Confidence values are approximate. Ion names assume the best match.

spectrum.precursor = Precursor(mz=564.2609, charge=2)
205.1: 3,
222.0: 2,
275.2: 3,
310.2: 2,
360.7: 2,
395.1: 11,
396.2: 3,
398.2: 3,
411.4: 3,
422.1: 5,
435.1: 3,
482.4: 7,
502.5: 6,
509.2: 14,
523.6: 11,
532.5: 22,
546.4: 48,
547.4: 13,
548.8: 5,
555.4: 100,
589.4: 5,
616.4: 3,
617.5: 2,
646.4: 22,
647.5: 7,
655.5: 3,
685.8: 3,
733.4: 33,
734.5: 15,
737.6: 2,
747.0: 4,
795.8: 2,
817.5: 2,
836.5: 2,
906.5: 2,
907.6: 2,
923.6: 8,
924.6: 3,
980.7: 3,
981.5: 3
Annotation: 275.2 y3; 502.5 y6; 589.4 y7; 646.4 y8; 733.4 y9; 923.6 y10; 980.7 y11; 205.1 b2; 395.1 b3; 981.5 b11; 906.5 y10-NH3; 836.5 b9-NH3; 555.4 precursor-H2O++; 396.2 b3 iso1; 647.5 y8 iso1; 734.5 y9 iso1; 924.6 y10 iso1
Candidates:
#1 M[Oxidation]GW[Trp->Kynurenin]SGSGGLGAK 0.90
Molecular formula: C46H74N14O17S
Theoretical neutral mass: 1126.5077 Da
Intensity explained: 58%
Cleavages seen: 8 of 11
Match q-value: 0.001
Species: Homo sapiens
Neutral mass: 1126.507 Da
Order not shown by the fragments: G7-L9, G10-A11

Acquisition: This sample is of Homo sapiens origin. Sample details: strain: MCF-7; material: cells; extract: immunoprecipitate, in-gel trypsin digest. The peptides come from proteins digested with trypsin. Fragments were measured at unit resolution, so match them within 0.5 m/z.